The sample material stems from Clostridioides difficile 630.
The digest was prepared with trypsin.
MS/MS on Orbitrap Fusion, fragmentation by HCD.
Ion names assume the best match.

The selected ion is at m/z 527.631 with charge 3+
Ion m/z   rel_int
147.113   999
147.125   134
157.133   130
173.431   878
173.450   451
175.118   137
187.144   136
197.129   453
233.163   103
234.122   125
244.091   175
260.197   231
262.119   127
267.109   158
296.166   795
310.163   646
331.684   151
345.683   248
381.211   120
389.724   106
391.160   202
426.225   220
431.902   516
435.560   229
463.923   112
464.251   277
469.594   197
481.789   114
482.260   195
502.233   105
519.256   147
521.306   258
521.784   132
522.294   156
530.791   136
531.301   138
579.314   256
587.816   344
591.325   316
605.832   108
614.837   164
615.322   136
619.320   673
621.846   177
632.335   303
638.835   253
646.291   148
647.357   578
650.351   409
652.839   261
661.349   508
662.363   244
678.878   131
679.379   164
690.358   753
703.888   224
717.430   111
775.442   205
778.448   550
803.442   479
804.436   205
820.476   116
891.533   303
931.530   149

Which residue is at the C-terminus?
Residue: lysine (K).

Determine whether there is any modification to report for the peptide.
Yes. Modification entry: cyclisation to pyroglutamate on the N-terminus.

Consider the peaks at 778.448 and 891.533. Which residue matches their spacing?
The gap equals 113.085 and corresponds to leucine or isoleucine (L/I), which has a residue mass of 113.084.

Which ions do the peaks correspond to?
mz,ion
147.113,y(1)
197.129,a(2)
234.122,int NF-CO
244.091,int EN
260.197,y(2)
262.119,int NF
267.109,int EH
310.163,b(5)^2+
345.683,b(6)^2+
381.211,y(6)-NH3^2+
389.724,y(6)^2+
391.160,int ENF
464.251,b(4)-H2O
481.789,y(8)^2+
482.260,b(4)
519.256,int KENF
521.306,y(4)
521.784,b(9)-H2O^2+
530.791,b(9)^2+
587.816,b(10)^2+
591.325,a(5)
605.832,y(10)-H2O^2+
614.837,y(10)^2+
619.320,b(5)
632.335,y(5)-H2O
650.351,y(5)
652.839,b(11)-NH3^2+
661.349,b(11)^2+
662.363,a(6)
678.878,y(11)^2+
679.379,y(11)^2+ iso1
690.358,b(6)
775.442,a(7)
778.448,y(6)
803.442,b(7)
891.533,y(7)
931.530,b(8)

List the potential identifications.
[Gln->pyro-Glu]-QIKEHALKENFIK
ID confidence: 99%

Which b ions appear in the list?
b4, b5, b6, b7, b8, b9, b10 and b11.